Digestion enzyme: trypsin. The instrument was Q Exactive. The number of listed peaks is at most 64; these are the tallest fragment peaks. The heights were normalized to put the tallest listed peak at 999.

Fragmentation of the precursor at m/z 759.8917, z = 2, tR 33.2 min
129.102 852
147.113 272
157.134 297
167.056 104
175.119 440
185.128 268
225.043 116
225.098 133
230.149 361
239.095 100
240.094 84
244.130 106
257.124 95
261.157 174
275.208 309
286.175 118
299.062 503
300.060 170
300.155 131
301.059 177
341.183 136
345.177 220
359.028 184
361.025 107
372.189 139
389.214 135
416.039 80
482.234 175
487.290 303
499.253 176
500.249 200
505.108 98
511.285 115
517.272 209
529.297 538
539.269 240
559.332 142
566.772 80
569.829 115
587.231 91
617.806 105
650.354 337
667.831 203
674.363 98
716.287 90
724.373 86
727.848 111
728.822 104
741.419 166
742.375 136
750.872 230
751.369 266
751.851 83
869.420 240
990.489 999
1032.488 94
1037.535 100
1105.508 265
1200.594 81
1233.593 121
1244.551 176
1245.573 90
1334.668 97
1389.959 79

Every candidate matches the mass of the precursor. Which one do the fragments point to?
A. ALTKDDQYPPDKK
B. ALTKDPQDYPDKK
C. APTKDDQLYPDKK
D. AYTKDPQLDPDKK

Best fit: B

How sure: 0.99
Peaks accounted for:
129.102	y1-H2O
147.113	y1
157.134	a2
185.128	b2
275.208	y2
286.175	b3
341.183	internal KDP
345.177	internal TKD
487.290	y4
511.285	b5-H2O
529.297	b5
650.354	y5
667.831	y11(2+)
716.287	internal PQDYPD
724.373	y12(2+)
751.369	precursor-NH3(2+)
869.420	b8
990.489	y8
1032.488	b9
1105.508	y9
1233.593	y10
1334.668	y11